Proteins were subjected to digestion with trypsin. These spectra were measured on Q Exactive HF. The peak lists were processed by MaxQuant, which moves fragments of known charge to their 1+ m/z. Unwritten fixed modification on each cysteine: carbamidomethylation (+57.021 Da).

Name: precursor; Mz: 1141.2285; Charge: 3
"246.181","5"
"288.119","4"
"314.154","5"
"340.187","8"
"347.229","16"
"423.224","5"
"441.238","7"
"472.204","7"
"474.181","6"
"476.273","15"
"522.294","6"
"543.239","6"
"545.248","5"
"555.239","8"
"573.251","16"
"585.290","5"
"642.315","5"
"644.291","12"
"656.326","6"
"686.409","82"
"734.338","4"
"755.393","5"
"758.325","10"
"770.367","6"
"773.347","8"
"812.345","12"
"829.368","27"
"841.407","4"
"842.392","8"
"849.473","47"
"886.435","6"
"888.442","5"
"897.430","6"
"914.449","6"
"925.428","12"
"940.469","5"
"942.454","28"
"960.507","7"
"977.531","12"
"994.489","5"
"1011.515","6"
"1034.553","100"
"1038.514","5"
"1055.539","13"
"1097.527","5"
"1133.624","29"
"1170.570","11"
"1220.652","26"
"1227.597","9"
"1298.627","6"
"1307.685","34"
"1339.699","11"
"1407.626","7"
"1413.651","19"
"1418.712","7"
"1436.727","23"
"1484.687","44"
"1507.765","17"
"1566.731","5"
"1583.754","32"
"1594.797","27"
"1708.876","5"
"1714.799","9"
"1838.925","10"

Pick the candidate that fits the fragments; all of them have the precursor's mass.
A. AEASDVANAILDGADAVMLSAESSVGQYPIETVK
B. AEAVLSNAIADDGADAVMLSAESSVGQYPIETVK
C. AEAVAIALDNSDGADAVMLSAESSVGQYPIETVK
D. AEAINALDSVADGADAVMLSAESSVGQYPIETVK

The answer is A, AEASDVANAILDGADAVMLSAESSVGQYPIETVK. Count the b and y ions that match: 28 for A, 22 for B, 22 for C and 22 for D.

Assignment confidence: confident
Explained peaks: y2 = 246.181, y3 = 347.229, y4 = 476.273, y6 = 686.409, y7 = 849.473, y8 = 977.531, y9 = 1034.553, y10 = 1133.624, y11 = 1220.652, y12 = 1307.685, y13 = 1436.727, y14 = 1507.765, y15 = 1594.797, y17 = 1838.925, b5 = 474.181, b6 = 573.251, b7 = 644.291, b8 = 758.325, b9 = 829.368, b10 = 942.454, b11 = 1055.539, b12 = 1170.570, b13 = 1227.597, b14 = 1298.627, b15 = 1413.651, b16 = 1484.687, b17 = 1583.754, b18 = 1714.799, y8-NH3 = 960.507, y13-H2O = 1418.712, b6-H2O = 555.239, b9-NH3 = 812.345, b10-NH3 = 925.428, b11-NH3 = 1038.514, b17-NH3 = 1566.731, int(EAS) = 288.119, int(PIE) = 340.187, int(PIET) = 441.238